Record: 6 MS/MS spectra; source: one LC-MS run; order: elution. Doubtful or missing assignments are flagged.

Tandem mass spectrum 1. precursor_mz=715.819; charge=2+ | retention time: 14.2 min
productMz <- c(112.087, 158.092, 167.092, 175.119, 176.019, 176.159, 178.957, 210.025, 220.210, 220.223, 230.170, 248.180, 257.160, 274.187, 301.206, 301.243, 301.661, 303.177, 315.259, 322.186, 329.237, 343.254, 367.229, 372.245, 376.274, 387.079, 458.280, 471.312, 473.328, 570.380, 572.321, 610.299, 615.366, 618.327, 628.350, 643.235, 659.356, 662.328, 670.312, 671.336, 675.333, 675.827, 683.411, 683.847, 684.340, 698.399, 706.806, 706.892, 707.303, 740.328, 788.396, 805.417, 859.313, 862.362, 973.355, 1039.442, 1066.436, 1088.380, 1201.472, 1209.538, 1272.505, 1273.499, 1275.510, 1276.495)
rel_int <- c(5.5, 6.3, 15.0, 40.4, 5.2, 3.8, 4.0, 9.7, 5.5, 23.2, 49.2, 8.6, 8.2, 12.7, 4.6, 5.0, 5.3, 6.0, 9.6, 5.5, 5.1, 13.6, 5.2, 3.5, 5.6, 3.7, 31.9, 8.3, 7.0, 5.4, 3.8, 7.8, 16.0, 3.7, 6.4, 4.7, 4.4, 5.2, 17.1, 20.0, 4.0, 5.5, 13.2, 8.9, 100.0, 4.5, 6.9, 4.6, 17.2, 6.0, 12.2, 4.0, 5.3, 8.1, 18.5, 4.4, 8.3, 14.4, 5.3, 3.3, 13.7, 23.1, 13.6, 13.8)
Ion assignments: nothing assigned
Best hit: no reliable match
Observed mass: 1429.623 Da

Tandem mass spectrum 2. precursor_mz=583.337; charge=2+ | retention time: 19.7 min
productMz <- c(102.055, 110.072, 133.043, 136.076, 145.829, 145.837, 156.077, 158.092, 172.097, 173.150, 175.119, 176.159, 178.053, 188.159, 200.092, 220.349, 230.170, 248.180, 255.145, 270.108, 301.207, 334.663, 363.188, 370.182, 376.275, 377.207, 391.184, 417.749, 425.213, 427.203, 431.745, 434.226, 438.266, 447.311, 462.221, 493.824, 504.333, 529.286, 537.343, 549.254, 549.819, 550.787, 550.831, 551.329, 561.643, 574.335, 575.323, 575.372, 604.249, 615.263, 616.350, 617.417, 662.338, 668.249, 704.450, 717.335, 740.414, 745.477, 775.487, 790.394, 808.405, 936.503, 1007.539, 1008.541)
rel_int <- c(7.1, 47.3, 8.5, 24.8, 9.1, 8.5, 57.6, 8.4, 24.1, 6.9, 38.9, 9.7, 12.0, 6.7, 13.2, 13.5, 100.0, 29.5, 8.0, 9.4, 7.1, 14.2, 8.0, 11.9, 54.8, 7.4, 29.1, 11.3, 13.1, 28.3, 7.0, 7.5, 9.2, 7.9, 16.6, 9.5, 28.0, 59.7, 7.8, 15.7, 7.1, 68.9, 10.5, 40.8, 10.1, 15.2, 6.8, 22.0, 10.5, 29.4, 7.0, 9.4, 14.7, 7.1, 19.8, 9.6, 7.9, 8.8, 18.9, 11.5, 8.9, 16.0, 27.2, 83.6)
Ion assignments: {"y1+ +K(tmt)": 376.275, "y3+ +AG": 504.333, "y4+ +L": 617.417, "b1+ +(tmt)-M(ox)": 377.207, "b3+ +DG": 549.254, "b4+ +L": 662.338, "b6+ +AG": 790.394, "precursor-H2O++": 574.335, "intact tag": 230.170}
Best hit: (tmt)-M(ox)DGLAGK(tmt) (very weak, 30%)
Observed mass: 1164.659 Da

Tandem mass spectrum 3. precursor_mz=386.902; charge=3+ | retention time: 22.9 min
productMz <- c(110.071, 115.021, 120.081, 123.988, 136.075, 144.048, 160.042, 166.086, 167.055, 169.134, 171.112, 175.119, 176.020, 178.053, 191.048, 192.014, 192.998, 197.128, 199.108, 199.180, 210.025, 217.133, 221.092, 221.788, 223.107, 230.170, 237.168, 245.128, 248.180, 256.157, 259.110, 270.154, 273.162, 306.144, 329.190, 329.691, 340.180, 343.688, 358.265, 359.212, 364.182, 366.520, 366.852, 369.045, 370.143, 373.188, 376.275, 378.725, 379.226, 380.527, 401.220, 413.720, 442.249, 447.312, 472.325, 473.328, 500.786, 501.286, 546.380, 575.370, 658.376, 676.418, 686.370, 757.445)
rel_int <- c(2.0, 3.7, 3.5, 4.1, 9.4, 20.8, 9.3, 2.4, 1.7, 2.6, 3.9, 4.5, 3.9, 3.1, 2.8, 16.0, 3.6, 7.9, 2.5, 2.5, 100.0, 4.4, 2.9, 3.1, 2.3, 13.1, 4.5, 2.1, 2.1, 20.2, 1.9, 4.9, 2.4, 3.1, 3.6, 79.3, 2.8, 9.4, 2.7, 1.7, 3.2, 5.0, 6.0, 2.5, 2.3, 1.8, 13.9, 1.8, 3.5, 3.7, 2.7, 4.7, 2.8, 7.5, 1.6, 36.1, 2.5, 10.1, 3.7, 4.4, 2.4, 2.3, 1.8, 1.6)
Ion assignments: nothing assigned
Best hit: no confident match
Observed mass: 1157.684 Da

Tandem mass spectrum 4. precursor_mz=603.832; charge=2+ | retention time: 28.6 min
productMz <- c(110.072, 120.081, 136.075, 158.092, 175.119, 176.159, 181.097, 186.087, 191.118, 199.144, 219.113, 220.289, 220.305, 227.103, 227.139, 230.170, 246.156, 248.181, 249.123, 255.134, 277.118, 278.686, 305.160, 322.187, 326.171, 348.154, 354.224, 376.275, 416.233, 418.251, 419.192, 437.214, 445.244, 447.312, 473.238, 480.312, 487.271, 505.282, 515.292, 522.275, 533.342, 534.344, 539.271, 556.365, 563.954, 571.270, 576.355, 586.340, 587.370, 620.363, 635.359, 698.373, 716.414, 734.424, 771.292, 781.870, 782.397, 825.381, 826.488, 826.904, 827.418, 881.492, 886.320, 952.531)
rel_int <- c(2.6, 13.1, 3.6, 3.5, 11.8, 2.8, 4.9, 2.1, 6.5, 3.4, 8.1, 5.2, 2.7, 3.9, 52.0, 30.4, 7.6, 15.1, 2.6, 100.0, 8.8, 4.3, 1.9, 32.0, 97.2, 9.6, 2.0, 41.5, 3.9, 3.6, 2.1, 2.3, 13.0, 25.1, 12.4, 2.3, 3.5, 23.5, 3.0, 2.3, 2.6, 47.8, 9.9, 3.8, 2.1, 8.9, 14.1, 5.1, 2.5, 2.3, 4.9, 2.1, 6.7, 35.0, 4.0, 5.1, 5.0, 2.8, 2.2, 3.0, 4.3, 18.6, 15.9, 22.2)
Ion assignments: nothing assigned
Best hit: none found
Observed mass: 1205.649 Da

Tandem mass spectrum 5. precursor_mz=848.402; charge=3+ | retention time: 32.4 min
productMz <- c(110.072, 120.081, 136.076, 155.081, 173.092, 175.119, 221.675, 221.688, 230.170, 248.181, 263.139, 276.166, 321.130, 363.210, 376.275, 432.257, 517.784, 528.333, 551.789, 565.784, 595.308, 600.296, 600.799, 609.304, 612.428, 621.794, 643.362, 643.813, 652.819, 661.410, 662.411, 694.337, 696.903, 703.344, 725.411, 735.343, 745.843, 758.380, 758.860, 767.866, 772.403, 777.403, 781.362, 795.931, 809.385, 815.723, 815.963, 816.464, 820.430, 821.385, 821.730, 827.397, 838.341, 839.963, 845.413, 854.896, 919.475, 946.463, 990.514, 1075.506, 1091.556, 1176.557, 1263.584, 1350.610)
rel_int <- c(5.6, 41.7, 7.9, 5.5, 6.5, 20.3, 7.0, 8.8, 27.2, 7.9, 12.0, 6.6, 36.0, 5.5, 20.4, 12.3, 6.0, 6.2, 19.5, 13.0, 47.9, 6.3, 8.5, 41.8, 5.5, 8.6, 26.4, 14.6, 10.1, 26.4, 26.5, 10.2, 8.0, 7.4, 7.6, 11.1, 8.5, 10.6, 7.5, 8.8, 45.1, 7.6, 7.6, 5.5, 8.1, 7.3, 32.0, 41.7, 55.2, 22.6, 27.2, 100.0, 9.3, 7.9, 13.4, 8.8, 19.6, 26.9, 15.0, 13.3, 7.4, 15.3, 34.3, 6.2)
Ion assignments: nothing assigned
Best hit: unassigned
Observed mass: 2542.184 Da

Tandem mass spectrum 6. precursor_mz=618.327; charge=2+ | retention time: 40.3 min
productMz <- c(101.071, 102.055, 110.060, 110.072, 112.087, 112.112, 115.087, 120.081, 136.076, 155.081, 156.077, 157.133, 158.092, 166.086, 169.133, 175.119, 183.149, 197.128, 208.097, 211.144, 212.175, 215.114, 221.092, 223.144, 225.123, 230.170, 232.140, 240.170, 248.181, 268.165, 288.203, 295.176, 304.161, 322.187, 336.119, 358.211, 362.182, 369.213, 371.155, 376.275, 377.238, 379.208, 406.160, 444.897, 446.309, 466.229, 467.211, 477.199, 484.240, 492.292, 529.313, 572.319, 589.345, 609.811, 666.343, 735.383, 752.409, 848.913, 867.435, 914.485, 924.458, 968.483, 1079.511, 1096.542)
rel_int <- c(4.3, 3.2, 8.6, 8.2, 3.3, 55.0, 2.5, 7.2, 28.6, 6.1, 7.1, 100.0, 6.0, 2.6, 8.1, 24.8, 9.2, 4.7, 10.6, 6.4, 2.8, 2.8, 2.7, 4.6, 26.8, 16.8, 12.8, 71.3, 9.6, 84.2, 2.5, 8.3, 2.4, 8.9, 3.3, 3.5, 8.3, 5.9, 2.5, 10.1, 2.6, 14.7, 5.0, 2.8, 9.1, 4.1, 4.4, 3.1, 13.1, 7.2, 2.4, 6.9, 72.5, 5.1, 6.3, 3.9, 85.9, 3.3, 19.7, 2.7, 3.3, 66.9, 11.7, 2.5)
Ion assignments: nothing assigned
Best hit: no reliable match
Observed mass: 1234.639 Da

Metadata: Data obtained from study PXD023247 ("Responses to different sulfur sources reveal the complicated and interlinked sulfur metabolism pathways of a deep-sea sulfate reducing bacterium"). The analysed material came from Oceanidesulfovibrio marinus. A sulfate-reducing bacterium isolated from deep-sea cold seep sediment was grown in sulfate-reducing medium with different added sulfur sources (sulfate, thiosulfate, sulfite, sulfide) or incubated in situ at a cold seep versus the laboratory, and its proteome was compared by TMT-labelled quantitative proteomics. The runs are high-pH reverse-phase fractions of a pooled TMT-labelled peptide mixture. Proteolysis was carried out with trypsin. Peptides were fragmented with HCD and the spectra were recorded on Q Exactive Plus.